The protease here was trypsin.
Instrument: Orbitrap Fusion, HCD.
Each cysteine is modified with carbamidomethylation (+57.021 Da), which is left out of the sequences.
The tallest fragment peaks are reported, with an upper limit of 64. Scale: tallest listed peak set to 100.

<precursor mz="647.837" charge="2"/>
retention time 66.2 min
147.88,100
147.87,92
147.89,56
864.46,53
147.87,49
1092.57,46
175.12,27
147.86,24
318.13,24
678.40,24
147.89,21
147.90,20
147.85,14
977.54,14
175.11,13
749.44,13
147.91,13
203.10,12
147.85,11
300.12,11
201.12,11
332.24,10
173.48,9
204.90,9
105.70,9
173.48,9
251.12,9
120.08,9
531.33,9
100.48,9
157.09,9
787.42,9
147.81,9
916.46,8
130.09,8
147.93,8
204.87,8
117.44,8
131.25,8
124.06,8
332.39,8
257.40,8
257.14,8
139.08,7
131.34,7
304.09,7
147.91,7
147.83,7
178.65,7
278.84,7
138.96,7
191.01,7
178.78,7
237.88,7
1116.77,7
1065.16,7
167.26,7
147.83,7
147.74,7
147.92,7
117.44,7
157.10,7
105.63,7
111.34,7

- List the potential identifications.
  1) TTDIDAFTAAIR: almost certain, 99%

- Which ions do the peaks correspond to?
  y1 +R 175.12, y5 531.33, y6 +F 678.40, y7 +A 749.44, y8 +D 864.46, y9 +I 977.54, y10 +D 1092.57, b2 +TT 203.10, b3 +D 318.13, b3-H2O 300.12, a2 175.11, imm(F) 120.08